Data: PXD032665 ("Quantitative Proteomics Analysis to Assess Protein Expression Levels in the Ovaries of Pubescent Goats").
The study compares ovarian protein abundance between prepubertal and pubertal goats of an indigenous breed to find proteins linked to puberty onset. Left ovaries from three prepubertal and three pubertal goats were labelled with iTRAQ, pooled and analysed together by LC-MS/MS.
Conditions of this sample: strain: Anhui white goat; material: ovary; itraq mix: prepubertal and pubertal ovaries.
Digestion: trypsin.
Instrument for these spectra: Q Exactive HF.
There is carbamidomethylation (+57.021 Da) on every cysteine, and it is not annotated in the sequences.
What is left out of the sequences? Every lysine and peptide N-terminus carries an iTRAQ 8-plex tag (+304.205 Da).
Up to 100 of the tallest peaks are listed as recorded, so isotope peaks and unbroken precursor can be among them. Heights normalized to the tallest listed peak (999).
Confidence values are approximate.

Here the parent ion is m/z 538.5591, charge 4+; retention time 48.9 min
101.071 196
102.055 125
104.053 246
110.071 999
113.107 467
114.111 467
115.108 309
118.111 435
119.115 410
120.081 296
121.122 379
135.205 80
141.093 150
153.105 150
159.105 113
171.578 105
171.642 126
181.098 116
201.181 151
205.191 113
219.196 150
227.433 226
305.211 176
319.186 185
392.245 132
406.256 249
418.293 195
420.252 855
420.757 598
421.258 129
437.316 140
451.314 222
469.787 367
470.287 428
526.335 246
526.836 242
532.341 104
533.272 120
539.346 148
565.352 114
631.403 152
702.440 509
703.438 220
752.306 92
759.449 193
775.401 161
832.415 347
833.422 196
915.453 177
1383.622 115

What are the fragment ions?
101.071 immonium Q
102.055 immonium E
104.053 immonium M
110.071 immonium H
113.107 reporter ion
114.111 reporter ion
115.108 reporter ion
118.111 reporter ion
119.115 reporter ion
121.122 reporter ion
305.211 tag ion
418.293 b1
420.252 b5^2
420.757 b5^2+i
421.258 b5^2+2i
451.314 y1
469.787 b6^2
470.287 b6^2+i
526.335 b7^2
526.836 b7^2+i
532.341 b2
565.352 y2
631.403 b3
702.440 b4
703.438 b4+i

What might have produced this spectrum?
LNVAHVLFMQENK, probability 0.99

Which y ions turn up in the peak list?
y1 and y2.